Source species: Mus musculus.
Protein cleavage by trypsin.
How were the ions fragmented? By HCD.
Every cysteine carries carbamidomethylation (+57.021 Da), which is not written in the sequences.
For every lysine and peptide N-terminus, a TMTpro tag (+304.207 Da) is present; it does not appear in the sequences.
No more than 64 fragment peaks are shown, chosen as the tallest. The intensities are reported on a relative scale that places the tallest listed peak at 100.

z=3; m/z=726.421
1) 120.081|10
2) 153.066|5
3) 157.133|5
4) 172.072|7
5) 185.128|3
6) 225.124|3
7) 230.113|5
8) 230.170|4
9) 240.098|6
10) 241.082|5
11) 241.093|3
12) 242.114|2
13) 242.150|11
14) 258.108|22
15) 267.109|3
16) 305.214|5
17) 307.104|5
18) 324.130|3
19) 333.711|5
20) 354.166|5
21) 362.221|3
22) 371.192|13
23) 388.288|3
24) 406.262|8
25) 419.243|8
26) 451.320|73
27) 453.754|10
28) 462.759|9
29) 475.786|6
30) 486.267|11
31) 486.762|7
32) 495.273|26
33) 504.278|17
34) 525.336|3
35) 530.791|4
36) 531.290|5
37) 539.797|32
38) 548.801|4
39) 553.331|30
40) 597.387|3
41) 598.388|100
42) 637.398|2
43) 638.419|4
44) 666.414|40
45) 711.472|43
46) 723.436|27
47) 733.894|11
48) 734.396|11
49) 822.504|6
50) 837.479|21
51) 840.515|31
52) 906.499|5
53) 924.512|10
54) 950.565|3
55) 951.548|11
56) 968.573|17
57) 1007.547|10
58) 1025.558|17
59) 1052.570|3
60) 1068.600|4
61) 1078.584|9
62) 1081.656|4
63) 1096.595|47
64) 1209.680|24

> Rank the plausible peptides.
TFIGNSTAIQELFK, very high

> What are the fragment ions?
immonium F: 120.08
internal AI-CO: 157.13
internal GN: 172.07
internal AI: 185.13
internal QE-CO: 230.11
internal QE-H2O: 240.10
internal IQ: 242.15
internal QE: 258.11
cleaved tag: 305.21
internal IQE: 371.19
b1+: 406.26
y1+: 451.32
y5-H2O++: 475.79
a2+: 525.34
b2+: 553.33
y2+: 598.39
a3+: 638.42
b3+: 666.41
y3+: 711.47
b4+: 723.44
y4-H2O+: 822.50
b5+: 837.48
y4+: 840.52
b6-H2O+: 906.50
b6+: 924.51
y5-H2O+: 950.57
y5-NH3+: 951.55
y5+: 968.57
b7-H2O+: 1007.55
b7+: 1025.56
a8+: 1068.60
b8-H2O+: 1078.58
y6+: 1081.66
b8+: 1096.60
b9+: 1209.68

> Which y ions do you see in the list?
y1, y2, y3, y4, y5 and y6.

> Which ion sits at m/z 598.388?
m/z 598.388 = y2+; the last 2 residues (FK), charge 1+.